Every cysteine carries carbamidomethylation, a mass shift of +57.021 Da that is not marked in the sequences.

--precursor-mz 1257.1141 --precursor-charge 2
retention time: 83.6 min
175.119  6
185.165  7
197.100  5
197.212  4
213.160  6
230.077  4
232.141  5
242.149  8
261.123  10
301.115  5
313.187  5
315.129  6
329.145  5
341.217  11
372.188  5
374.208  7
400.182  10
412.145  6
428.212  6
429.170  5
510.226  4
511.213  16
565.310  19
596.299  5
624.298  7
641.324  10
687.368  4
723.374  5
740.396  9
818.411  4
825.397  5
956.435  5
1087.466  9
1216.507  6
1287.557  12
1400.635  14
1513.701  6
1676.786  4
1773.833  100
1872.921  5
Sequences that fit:
1. VLQADNVPYILAEMMMEGLYGR, confident
Source protein: Glutaminase 1 (glsA1, Q8XD23)
Position in protein: 225-246
Labelled peaks: 1773.83 y15; 565.31 y5; 1400.64 y12; 1287.56 y11; 341.22 b3; 400.18 ADNV internal; 261.12 PY internal; 641.32 b6; 1087.47 y9; 740.40 b7; 242.15 LQ internal; 624.30 b6-NH3; 374.21 PYI internal; 185.17 a2; 428.21 LQAD internal; 213.16 b2; 315.13 QAD internal; 175.12 y1; 1513.70 y13; 1216.51 y10; 825.40 y7; 1872.92 y16; 429.17 QADN internal; 313.19 LQA internal; 329.15 DNV internal; 723.37 b7-NH3; 232.14 y2; 301.12 ADN internal; 956.44 y8; 230.08 DN internal; 687.37 PYILAE internal; 1676.79 y14

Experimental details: The origin of the sample is Escherichia coli. Proteins were subjected to digestion with trypsin. The peptide ions were fragmented by HCD; the mass spectrometer was Q Exactive.